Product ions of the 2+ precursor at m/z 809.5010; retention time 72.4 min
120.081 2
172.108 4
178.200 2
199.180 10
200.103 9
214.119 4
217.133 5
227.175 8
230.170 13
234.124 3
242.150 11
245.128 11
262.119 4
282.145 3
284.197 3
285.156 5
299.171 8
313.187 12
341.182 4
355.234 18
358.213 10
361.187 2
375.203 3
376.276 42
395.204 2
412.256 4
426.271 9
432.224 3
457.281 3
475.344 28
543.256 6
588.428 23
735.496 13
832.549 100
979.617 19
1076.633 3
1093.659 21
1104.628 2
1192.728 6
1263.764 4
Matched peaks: y1 +K(+229.16) (376.276); y2 +V (475.344); y3 +L (588.428); y4 +F (735.496); y5 +P (832.549); y6 +F (979.617); y7 +N (1093.659); y8 +V (1192.728); y9 +A (1263.764); b2 +IL (227.175); b3 +Q (355.234); b4 +A (426.271); y7-NH3 (1076.633); a2 (199.180); int(QA-CO) (172.108); int(QA) (200.103); int(VN) (214.119); int(FP-CO) (217.133); int(NF-CO) (234.124); int(LQ) (242.150); int(FP) (245.128); int(NF) (262.119); int(AVN) (285.156); int(QAV) (299.171); int(LQA) (313.187); int(PFL) (358.213); int(VNF) (361.187); int(LQAV) (412.256); int(AVNF) (432.224); int(PFLV) (457.281); imm F (120.081); tag ion (230.170)
Call: ILQAVNFPFLVK(+229.16), probability 0.99
Calculated mass: 1616.9857 Da; Share of listed intensity explained: 94%; Backbone bonds with an ion: 10 of 11; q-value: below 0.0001; Protein match: cAMP-dependent protein kinase catalytic subunit alpha (Prkaca, P05132); Protein's organism: Mus musculus; Measured neutral mass: 1616.987 Da; Stretches of unproven order: none

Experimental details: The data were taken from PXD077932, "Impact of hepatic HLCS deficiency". The origin of the sample is Mus musculus. Recorded for this sample: run type: fraction series; material: liver; genotype: Hlcs floxed; time: 24 h fasted; tmt mix: eGFP-injected control and iCre-injected Hlcs liver knockout; fraction: 24. The peptides result from digestion with trypsin. How were the spectra acquired? On Orbitrap Fusion Lumos, using HCD.